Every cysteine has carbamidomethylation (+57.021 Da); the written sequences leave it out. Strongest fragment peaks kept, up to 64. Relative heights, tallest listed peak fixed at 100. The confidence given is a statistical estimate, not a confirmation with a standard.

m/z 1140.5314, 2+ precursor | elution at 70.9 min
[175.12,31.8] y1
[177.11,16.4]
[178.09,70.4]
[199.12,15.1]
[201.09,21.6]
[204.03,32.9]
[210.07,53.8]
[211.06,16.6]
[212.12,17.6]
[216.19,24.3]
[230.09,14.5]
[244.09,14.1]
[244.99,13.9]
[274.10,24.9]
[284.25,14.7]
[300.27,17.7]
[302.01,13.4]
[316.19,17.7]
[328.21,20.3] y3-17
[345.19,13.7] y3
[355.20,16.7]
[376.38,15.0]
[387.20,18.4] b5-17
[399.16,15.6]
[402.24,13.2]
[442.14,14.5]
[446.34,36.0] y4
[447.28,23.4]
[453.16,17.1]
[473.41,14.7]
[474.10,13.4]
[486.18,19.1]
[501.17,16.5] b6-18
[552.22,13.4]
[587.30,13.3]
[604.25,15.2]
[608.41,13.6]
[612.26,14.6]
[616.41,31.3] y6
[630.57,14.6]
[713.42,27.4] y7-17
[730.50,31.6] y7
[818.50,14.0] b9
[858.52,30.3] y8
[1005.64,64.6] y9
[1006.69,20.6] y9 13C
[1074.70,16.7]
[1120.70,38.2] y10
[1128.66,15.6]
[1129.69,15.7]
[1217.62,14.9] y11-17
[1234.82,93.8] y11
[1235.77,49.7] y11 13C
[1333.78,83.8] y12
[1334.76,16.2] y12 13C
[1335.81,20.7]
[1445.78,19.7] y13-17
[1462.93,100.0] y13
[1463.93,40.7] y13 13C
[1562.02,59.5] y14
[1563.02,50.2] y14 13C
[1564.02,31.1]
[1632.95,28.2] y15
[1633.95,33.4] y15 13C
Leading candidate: MGSGADEAVEVNDFQNGITGIR, almost certain
Modifications: none; Theoretical neutral mass: 2279.0488 Da; Error: -0.3 ppm; Explained intensity: 57%; Cleavages seen: 13 of 21; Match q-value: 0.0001; Neutral mass: 2279.048 Da; Stretches of unproven order: M1-E7, G17-I18, G20-I21

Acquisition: Digestion: trypsin. Peptide fragmentation: HCD. Fragment tolerance: 0.5 m/z.